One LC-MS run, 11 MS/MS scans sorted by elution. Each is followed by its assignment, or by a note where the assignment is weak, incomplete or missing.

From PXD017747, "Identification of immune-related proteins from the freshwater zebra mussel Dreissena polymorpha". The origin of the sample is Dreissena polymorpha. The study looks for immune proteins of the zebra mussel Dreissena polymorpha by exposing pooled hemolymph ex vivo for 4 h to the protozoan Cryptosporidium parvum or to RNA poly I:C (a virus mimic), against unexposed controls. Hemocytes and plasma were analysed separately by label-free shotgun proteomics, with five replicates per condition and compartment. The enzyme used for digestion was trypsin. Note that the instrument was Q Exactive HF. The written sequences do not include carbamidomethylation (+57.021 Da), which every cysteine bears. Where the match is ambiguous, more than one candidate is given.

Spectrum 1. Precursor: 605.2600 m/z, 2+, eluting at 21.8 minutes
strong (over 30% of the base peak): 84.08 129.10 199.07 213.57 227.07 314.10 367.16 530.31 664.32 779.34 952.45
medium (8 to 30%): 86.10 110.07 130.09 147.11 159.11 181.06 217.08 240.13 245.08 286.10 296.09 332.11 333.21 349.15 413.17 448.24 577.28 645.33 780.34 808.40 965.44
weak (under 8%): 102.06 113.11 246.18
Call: EDSVDSEDSVK
How sure: 0.99
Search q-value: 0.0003
Species: Dreissena polymorpha
Peak identities:
mz,ion
84.08,immonium K-NH3
102.06,a1
129.10,y1-H2O
130.09,y1-NH3
147.11,y1
217.08,a2
227.07,b2-H2O
245.08,b2
246.18,y2
314.10,b3-H2O
332.11,b3
333.21,y3
413.17,b4-H2O
448.24,y4
577.28,y5
664.32,y6
779.34,y7
965.44,y9

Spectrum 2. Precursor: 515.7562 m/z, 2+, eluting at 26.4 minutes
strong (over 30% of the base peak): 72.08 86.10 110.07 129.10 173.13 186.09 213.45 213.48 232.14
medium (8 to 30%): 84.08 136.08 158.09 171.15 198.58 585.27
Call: NALFTHDGR
How sure: 0.90
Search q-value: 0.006
Peak identities:
mz,ion
86.10,immonium L/I
110.07,immonium H
158.09,a2
186.09,b2
232.14,y2
585.27,y5

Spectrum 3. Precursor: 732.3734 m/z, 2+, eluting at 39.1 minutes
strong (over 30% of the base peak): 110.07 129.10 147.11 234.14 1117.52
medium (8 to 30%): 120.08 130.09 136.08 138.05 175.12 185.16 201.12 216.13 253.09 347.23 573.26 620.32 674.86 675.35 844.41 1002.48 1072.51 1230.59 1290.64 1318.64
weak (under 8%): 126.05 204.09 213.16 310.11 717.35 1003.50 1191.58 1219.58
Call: DSRVDTGLGTDISK
How sure: 0.99
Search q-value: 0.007
Species: Dreissena polymorpha
Peak identities:
mz,ion
129.10,y1-H2O
130.09,y1-NH3
147.11,y1
201.12,IS internal
216.13,y2-H2O
234.14,y2
347.23,y3
573.26,b5
620.32,y6
674.86,y13++
844.41,b8
1002.48,b10
1117.52,b11
1230.59,b12

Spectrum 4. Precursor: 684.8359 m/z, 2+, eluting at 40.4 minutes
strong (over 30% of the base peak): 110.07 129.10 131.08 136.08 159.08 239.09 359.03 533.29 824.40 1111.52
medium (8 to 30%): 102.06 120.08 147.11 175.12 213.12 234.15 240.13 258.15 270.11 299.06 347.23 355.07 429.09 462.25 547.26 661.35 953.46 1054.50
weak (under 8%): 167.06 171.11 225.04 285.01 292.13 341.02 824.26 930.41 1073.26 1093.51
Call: SAVGTEYQADLSK
How sure: 0.99
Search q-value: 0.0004
Species: Dreissena polymorpha
Peak identities:
mz,ion
102.06,immonium E
129.10,y1-H2O
131.08,a2
136.08,immonium Y
147.11,y1
159.08,b2
171.11,AV internal
234.15,y2
240.13,b3-H2O
258.15,b3
292.13,YQ internal
347.23,y3
462.25,y4
533.29,y5
547.26,y10-H2O++
661.35,y6
824.40,y7
953.46,y8
1054.50,y9
1093.51,y10-H2O
1111.52,y10

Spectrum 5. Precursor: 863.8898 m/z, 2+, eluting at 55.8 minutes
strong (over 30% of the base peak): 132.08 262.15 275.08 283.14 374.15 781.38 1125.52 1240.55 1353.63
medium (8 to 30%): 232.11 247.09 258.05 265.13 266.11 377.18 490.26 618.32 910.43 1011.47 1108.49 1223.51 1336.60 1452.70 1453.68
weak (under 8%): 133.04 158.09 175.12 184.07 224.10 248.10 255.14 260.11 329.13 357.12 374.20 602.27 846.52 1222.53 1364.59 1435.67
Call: NCVLDNTEYQLDSR
How sure: 0.99
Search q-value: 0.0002
Species: Dreissena polymorpha
Peak identities:
mz,ion
133.04,immonium C(cam)
158.09,y1-NH3
175.12,y1
232.11,CV-CO internal
247.09,a2
258.05,b2-NH3
260.11,CV internal
262.15,y2
275.08,b2
357.12,b3-NH3
374.15,b3
377.18,y3
490.26,y4
618.32,y5
781.38,y6
910.43,y7
1011.47,y8
1108.49,y9-NH3
1125.52,y9
1222.53,y10-H2O
1223.51,y10-NH3
1240.55,y10
1336.60,y11-NH3
1353.63,y11
1435.67,y12-NH3
1452.70,y12

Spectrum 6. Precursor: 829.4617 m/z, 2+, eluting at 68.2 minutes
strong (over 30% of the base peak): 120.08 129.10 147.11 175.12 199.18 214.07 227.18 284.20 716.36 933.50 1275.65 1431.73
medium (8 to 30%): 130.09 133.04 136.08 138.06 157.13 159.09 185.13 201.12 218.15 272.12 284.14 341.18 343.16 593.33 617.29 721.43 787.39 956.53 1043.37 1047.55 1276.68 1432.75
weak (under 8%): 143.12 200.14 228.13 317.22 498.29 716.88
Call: IIGVDLNPDKFEVAK
How sure: 0.99
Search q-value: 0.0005
Species: Dreissena polymorpha
Peak identities:
mz,ion
120.08,immonium F
129.10,y1-H2O
130.09,y1-NH3
147.11,y1
199.18,a2
200.14,y2-H2O
201.12,y2-NH3
218.15,y2
227.18,b2
228.13,LN internal
272.12,GVD internal
284.20,b3
317.22,y3
341.18,PDK internal
343.16,DLN internal
498.29,b5
593.33,y5
617.29,PDKFE internal
716.36,PDKFEV internal
721.43,y6
933.50,y8
1047.55,y9
1275.65,y11
1431.73,y13

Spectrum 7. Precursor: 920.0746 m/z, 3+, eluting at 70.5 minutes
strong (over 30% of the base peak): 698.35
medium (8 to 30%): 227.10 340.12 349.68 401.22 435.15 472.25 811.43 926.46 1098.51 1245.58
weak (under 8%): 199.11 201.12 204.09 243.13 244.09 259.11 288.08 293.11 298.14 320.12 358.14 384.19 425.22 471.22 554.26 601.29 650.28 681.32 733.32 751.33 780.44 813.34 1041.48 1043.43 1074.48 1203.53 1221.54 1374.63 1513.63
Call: ENNITKDDGSFYEFGDDIPEAPER
How sure: 0.99
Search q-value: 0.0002
Species: Dreissena polymorpha
Peak identities:
mz,ion
199.11,PE-CO internal
227.10,PE internal
244.09,b2
288.08,DDG internal
293.11,YE internal
298.14,PEA internal
320.12,FGD internal
340.12,b3-H2O
349.68,y6++
358.14,b3
384.19,y3-NH3
401.22,y3
435.15,FGDD internal
471.22,b4
472.25,y4
554.26,b5-H2O
601.29,y5
681.32,y6-NH3
698.35,y6
811.43,y7
926.46,y8
1041.48,y9
1074.48,b10
1098.51,y10
1203.53,b11-H2O
1221.54,b11
1245.58,y11
1374.63,y12
1513.63,b13

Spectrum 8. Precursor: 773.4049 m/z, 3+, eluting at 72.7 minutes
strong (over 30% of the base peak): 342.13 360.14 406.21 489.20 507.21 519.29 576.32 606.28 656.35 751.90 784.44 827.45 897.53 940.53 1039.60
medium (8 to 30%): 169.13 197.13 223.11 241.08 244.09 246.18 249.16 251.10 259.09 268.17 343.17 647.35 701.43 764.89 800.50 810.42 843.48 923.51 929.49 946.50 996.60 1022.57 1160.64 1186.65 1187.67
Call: GAM(+15.99)SVNEVKQTEDIVNEVIVK
How sure: 0.60
Other possibilities: something unlisted - 0.40
Peak identities:
mz,ion
246.18,y2
701.43,y6
800.50,y7

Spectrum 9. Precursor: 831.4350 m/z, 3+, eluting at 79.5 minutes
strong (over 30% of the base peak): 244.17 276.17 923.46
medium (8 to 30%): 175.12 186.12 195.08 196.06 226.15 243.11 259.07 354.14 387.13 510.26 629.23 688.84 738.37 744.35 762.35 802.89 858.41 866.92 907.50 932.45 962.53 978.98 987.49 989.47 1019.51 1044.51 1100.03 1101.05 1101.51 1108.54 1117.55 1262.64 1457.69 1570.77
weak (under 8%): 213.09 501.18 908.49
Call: KGSINM(+15.99)DGLGKINWEELFSLPK
How sure: 0.90
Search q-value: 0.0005
Species: Dreissena polymorpha
Peak identities:
mz,ion
186.12,b2
226.15,y2-H2O
244.17,y2
762.35,b7
932.45,b9
962.53,y8
989.47,b10
1117.55,b11
1262.64,y10

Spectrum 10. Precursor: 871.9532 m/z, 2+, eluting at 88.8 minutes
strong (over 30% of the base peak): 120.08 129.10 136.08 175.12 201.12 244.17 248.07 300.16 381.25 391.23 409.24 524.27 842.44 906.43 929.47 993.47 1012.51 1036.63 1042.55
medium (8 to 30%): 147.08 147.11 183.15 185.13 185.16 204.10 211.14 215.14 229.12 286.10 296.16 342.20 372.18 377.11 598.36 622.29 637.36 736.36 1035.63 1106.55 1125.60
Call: (-17.03)-QLAIDLISPTAM(+15.99)TVDR
How sure: 0.90
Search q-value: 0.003
Species: Dreissena polymorpha
Peak identities:
mz,ion
175.12,y1
296.16,b3
300.16,AID internal
342.20,IDL internal
381.25,a4
391.23,b4-H2O
409.24,b4
524.27,b5
637.36,b6
842.44,y8-CH4SO
906.43,y8
929.47,y9-CH4SO
993.47,y9
1042.55,y10-CH4SO
1106.55,y10

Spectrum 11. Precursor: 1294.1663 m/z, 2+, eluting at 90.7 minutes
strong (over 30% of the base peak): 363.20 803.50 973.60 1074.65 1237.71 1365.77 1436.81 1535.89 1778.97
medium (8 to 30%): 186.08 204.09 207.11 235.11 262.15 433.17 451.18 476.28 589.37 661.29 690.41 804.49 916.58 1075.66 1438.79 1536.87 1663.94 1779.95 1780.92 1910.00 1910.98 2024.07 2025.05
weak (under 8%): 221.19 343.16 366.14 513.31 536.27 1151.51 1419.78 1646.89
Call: AYTDINMDQVAQYTGILTLITSR
How sure: 0.90
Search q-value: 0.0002
Species: Dreissena polymorpha
Peak identities:
mz,ion
207.11,a2
235.11,b2
262.15,y2
363.20,y3
433.17,b4-H2O
451.18,b4
476.28,y4
589.37,y5
661.29,b6-NH3
690.41,y6
803.50,y7
916.58,y8
973.60,y9
1074.65,y10
1151.51,b10
1237.71,y11
1365.77,y12
1419.78,y13-NH3
1436.81,y13
1535.89,y14
1663.94,y15
1778.97,y16
1910.00,y17